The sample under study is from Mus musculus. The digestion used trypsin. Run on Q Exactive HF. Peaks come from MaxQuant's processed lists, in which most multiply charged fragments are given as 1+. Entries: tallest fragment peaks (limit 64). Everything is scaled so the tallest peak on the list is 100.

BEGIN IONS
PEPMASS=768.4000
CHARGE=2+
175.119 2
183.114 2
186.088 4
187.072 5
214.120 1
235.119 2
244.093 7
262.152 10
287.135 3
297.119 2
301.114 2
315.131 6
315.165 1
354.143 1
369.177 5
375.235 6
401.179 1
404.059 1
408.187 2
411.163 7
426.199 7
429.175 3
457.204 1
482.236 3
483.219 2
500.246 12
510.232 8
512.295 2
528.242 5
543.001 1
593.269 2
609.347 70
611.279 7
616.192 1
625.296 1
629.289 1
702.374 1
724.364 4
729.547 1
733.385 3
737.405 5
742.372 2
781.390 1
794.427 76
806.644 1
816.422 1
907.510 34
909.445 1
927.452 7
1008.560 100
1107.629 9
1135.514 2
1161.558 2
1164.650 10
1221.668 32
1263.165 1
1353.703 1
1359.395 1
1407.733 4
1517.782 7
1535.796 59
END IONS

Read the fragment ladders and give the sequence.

Converting the precursor at m/z 768.4000 (2+) to neutral mass gives 1534.785 Da.

With water plus a proton (19.018) as the starting point, the y ladder from the C-terminus reads:
y1 175.119: +156.101 = R
y2 262.152: +87.033 = S
y3 375.235: +113.083 = L/I
y4 512.295: +137.060 = H
y5 609.347: +97.052 = P
y6 737.405: +128.058 = Q
y7 794.427: +57.022 = G
y8 907.510: +113.083 = L/I
y9 1008.560: +101.050 = T
y10 1107.629: +99.069 = V
y11 1164.650: +57.021 = G
y12 1221.668: +57.018 = G
y? 1407.733: +186.065 = a gap consistent with W, or A + D, or E + G
Subtracting the last y ion from MH+: 128.06 = a gap consistent with Q, or A + G

b series from the N-terminal end, starting value H+ (1.007):
b? 186.088: +185.081 = a gap consistent with A + N, or G + Q
b? 315.131: +129.043 = E
b? 429.175: +114.044 = maybe N, or G + G
b? 528.242: +99.067 = V
b? 629.289: +101.047 = T
b? 742.372: +113.083 = L/I
b? 927.452: +185.080 = a gap consistent with A + N, or G + Q
b? 1161.558: +234.106 = a gap consistent with A + Y, or F + S, or H + P
The last b ion falls 356.22 short of MH+ minus water, which corresponds to a gap (residues unknown)

From b 186.088, y 1407.733 and the neutral mass: 57.02 = G

So far the sequence reads (128.06 Da)GEGGVTLGQPHLSR, with masses in place of the unread parts. L stands for leucine or isoleucine, which have the same mass.

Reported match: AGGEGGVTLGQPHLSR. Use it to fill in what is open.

Gap 128.06 -> AG (128.059)
Its calculated mass is 1534.785 Da, and the precursor gives 1534.785.

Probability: 99%
Matched peaks:
m/z 175.119: y1
m/z 186.088: b3
m/z 187.072: int(GE)
m/z 214.120: int(GGV)
m/z 235.119: int(PH)
m/z 244.093: int(GGE)
m/z 262.152: y2
m/z 287.135: a4
m/z 297.119: b4-H2O
m/z 301.114: int(GGEG)
m/z 315.131: b4
m/z 315.165: int(GGVT)
m/z 354.143: b5-H2O
m/z 375.235: y3
m/z 401.179: a6
m/z 411.163: b6-H2O
m/z 429.175: b6
m/z 500.246: a7
m/z 510.232: b7-H2O
m/z 512.295: y4
m/z 528.242: b7
m/z 609.347: y5
m/z 611.279: b8-H2O
m/z 629.289: b8
m/z 724.364: b9-H2O
m/z 737.405: y6
m/z 742.372: b9
m/z 781.390: b10-H2O
m/z 794.427: y7
m/z 907.510: y8
m/z 909.445: b11-H2O
m/z 927.452: b11
m/z 1008.560: y9
m/z 1107.629: y10
m/z 1161.558: b13
m/z 1164.650: y11
m/z 1221.668: y12
m/z 1407.733: y14
m/z 1535.796: precursor